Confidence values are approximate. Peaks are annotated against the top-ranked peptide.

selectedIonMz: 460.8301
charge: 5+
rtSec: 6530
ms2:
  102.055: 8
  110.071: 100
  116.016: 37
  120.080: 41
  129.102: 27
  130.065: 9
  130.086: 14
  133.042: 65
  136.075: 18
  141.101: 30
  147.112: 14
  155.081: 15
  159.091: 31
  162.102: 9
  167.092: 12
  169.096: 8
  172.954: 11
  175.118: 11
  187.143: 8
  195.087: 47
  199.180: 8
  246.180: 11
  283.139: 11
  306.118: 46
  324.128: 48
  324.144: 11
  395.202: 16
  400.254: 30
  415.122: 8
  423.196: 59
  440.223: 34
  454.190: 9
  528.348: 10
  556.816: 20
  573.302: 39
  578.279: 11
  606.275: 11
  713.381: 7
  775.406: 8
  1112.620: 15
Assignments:
147.11	y1 +K
246.18	y2 +V
400.25	y4 +PG
528.35	y5 +K
1112.62	y11
556.82	y11²⁺
775.41	y14²⁺ +NWH
573.30	y16³⁺ +PA
195.09	b2 +HG
324.13	b3 +E
423.20	b4 +V
129.10	y1-H2O
130.09	y1-NH3
306.12	b3-H2O
167.09	a2
395.20	a4
141.10	int(PA-CO)
155.08	int(PG)
169.10	int(PA)
283.14	int(PAN)
324.14	int(WH)
606.28	int(PANWH)
102.06	immonium E
110.07	immonium H
133.04	immonium C(cam)
159.09	immonium W
Proposed sequence: HGEVC(+57.02)PANWHPGSETIKPGVK (secure, 99%)
Modifications: carbamidomethylation on C5 | Monoisotopic mass: 2299.1168 Da | Mass error: -1.2 ppm | Cleavages seen: 10 of 20 | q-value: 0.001 | Neutral mass: 2299.114 Da | Residues whose order the peaks leave open: H1-G2, P6-A7, N8-H10, P11-I16, P18-G19

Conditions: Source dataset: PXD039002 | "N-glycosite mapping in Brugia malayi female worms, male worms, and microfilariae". Derived from Brugia malayi. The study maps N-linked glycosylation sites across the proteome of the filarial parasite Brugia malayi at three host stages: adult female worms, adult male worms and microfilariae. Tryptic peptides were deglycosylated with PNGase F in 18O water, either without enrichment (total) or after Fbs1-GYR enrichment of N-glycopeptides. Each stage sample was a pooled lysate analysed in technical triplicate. Recorded for this sample: material: microfilariae; time: microfilariae; treatment: PNGase F deglycosylation in 18O water; extract: total tryptic peptides (no enrichment). Proteolysis: trypsin. Data were collected with HCD fragmentation on Q Exactive.